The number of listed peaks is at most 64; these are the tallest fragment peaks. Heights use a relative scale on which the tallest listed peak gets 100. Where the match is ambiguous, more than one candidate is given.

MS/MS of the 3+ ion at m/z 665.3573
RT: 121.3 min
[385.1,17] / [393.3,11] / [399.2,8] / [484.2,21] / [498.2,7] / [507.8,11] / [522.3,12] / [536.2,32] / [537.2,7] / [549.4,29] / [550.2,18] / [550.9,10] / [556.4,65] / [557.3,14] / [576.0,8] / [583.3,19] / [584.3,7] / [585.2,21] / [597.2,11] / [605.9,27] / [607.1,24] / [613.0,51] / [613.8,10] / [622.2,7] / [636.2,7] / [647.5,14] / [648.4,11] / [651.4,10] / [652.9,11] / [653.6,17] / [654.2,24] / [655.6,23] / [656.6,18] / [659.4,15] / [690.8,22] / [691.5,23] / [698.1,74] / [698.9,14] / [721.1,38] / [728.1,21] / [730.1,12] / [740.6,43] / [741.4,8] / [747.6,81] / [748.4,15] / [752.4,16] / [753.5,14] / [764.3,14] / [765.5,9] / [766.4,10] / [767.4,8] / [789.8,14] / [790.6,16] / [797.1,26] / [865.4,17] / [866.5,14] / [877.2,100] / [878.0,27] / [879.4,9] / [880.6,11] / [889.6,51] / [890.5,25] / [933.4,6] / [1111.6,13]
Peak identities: 536.2 y4, 651.4 y5, 764.3 y6, 507.8 y8++, 1111.6 y9, 556.4 y9++, 613.0 y10++, 698.1 y12++, 747.6 y13++, 797.1 y14++, 877.2 y15++, 585.2 y15+++, 933.4 y16++, 730.1 b13++, 385.1 b3-NH3, 484.2 b4-NH3, 583.3 b5-NH3, 752.4 b7-H2O, 721.1 b13-H2O++, 659.4 parent-H2O+++, 537.2 y4 iso1, 584.3 b5-NH3 iso1, 765.5 y6 iso1
Candidate peptides:
#1 QLC(cam)VVAVLPHILDC(pam)QSK | moderate
Precursor neutral mass: 1993.050 Da

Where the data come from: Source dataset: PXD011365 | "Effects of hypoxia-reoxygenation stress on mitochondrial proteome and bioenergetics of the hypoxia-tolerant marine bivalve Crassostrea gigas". This sample is of Magallana gigas origin. Experimental condition: material: gill mitochondria; extract: phosphoprotein-enriched mitochondrial proteins. The digesting enzyme was trypsin. Fragment ions were generated by CID. MS2 resolution: low (0.5 m/z tolerance).